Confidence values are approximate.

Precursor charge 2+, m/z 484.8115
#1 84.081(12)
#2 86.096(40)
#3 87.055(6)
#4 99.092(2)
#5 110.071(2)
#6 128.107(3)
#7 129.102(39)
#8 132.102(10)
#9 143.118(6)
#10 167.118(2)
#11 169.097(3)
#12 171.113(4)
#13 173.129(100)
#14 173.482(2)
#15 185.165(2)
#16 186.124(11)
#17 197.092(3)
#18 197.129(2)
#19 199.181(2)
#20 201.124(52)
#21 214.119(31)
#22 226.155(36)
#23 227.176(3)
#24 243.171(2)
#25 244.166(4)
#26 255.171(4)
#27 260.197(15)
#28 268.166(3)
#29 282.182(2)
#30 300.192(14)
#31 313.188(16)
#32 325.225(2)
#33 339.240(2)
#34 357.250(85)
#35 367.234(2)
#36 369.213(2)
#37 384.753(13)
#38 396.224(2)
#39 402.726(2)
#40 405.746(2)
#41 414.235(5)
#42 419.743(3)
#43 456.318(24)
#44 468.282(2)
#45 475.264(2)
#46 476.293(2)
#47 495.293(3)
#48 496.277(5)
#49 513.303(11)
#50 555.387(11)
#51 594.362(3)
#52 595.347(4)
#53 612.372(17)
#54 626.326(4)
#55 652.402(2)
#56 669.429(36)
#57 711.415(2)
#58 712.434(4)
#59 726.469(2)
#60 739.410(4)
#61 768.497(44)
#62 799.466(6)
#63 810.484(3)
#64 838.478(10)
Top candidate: SLVNVVPKL, probability 0.99
Theoretical neutral mass: 967.6066 Da
Matched intensity: 82%
Observed mass: 967.608 Da
Fragment assignments: 84.081 -> K-NH3 immonium | 86.096 -> L/I immonium | 87.055 -> N immonium | 132.102 -> y1 | 173.129 -> a2 | 186.124 -> internal VN-CO | 197.129 -> internal VP | 201.124 -> b2 | 214.119 -> internal VN | 226.155 -> internal PK | 243.171 -> y2-NH3 | 260.197 -> y2 | 282.182 -> b3-H2O | 300.192 -> b3 | 313.188 -> internal VNV | 325.225 -> internal VPK | 339.240 -> y3-H2O | 357.250 -> y3 | 384.753 -> y7++ | 396.224 -> b4-H2O | 414.235 -> b4 | 456.318 -> y4 | 476.293 -> precursor-NH3++ | 495.293 -> b5-H2O | 496.277 -> b5-NH3 | 513.303 -> b5 | 555.387 -> y5 | 594.362 -> b6-H2O | 595.347 -> b6-NH3 | 612.372 -> b6 | 652.402 -> y6-NH3 | 669.429 -> y6 | 768.497 -> y7

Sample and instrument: Taxonomy: Homo sapiens. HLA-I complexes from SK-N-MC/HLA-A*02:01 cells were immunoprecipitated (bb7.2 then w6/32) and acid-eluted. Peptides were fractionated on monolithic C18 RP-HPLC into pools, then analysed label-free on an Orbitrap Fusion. No protease was used to prepare these peptides. The instrument was Orbitrap Fusion, and the fragmentation method was HCD.